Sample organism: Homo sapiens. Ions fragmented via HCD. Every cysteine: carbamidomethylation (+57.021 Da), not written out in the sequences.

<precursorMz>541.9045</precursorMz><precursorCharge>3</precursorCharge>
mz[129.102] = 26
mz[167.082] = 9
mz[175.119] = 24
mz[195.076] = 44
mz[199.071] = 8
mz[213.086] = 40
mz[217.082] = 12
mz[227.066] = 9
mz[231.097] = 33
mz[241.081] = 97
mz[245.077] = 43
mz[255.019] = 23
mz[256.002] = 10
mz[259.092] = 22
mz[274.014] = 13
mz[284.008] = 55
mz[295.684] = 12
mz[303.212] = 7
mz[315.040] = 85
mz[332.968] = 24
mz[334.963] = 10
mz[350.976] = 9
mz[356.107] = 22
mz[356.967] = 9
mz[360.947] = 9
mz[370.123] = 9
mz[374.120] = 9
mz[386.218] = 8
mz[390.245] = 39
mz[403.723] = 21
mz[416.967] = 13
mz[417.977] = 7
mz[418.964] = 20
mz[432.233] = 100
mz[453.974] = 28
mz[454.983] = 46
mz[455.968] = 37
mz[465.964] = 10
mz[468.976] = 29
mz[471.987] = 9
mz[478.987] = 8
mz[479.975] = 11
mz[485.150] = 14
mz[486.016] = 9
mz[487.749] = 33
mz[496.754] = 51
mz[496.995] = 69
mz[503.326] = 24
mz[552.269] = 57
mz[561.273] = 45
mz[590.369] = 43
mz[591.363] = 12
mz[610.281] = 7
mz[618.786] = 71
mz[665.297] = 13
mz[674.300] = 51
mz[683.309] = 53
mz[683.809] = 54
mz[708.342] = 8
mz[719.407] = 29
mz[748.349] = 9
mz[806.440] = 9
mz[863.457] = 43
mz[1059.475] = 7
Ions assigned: 175.119 y(1), 303.212 y(2), 390.245 y(3), 503.326 y(4), 590.369 y(5), 295.684 y(5)(2+), 719.407 y(6), 806.440 y(7), 403.723 y(7)(2+), 863.457 y(8), 432.233 y(8)(2+), 496.754 y(9)(2+), 561.273 y(10)(2+), 618.786 y(11)(2+), 683.309 y(12)(2+), 259.092 b(2), 487.749 y(9)-18(2+), 552.269 y(10)-18(2+), 610.281 y(11)-17(2+), 674.300 y(12)-18(2+), 241.081 b(2)-18, 370.123 b(3)-18, 485.150 b(4)-18, 231.097 a(2), 199.071 int(SE-18), 217.082 int(SE), 227.066 int(ED-18), 245.077 int(ED), 356.107 int(EED-18), 374.120 int(EED), 683.809 y(12)(2+)+i
Possible sequences:
#1 EEEDEEGSESISKR [99%]
Chemical formula: C63H102N18O32
Matched intensity: 59%
Protein: Protein phosphatase methylesterase 1 (PPME1, Q9Y570)
Residues: 258-271
Species: Homo sapiens
Order not fixed by the main ion series: none